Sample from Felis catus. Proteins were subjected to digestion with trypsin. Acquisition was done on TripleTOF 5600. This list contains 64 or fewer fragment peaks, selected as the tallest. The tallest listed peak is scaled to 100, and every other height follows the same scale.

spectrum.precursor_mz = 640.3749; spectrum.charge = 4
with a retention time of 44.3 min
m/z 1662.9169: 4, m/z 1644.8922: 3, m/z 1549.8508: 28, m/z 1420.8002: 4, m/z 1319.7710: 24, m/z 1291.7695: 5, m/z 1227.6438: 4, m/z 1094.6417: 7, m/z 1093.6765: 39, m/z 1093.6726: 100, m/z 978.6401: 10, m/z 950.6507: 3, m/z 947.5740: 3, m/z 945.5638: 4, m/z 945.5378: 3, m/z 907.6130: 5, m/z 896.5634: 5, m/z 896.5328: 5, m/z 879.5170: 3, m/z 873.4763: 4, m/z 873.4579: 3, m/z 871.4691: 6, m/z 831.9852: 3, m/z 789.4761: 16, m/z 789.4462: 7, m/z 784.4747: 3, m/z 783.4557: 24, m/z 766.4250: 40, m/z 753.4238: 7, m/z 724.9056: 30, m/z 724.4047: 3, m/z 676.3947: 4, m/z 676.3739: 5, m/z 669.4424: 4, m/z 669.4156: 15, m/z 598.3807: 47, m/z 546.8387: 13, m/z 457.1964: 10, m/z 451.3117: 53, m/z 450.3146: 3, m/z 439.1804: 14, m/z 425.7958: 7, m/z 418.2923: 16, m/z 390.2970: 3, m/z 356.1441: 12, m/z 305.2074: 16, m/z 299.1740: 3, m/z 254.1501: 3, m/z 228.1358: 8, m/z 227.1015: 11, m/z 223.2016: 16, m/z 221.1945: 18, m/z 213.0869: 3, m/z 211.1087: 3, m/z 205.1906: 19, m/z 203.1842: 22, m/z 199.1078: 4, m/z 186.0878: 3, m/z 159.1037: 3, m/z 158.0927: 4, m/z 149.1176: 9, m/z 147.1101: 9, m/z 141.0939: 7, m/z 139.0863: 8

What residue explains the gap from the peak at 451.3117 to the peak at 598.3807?
The interval measures 147.0690 and matches phenylalanine (F), residue mass 147.0684.

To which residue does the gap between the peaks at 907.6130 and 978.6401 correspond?
Here the gap is 71.0271, a match for alanine (A) with its residue mass of 71.0371.

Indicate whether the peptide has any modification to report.
Affirmative: an iTRAQ 8-plex tag on the N-terminus, an iTRAQ 8-plex tag on K2 and an iTRAQ 8-plex tag on K15.

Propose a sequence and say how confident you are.
[iTRAQ8plex]-LK[iTRAQ8plex]GADPEETILNAFK[iTRAQ8plex]
Confidence: confident

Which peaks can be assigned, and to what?
y1 = 451.3117; y2 = 598.3807; y3 = 669.4156; y4 = 783.4557; y5 = 896.5634; b1 = 418.2923; b2^2 = 425.7958; b3 = 907.6130; b4 = 978.6401; b5 = 1093.6765; b7 = 1319.7710; b8^2 = 724.9056; b9 = 1549.8508; b10 = 1662.9169; b10^2 = 831.9852; b12^2 = 945.5378; y4-NH3 = 766.4250; y5-NH3 = 879.5170; y7-NH3 = 1093.6726; y7-H2O^2 = 546.8387; y9-NH3^2 = 676.3739; y10-H2O^2 = 724.4047; b10-H2O = 1644.8922; a1 = 390.2970; a4 = 950.6507; a7 = 1291.7695; internal-PE-CO = 199.1078; internal-DP = 213.0869; internal-PE = 227.1015; internal-PEE = 356.1441; tag ion = 305.2074

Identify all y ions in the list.
y1, y2, y3, y4 and y5.

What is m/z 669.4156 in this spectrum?
The identity of the m/z 669.4156 peak is y3: the last 3 residues (AFK), charge 1+.

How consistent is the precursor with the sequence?
theoretical_mz=640.3794; error=-7.0 ppm.

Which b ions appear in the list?
b1, b2, b3, b4, b5, b7, b8, b9, b10 and b12.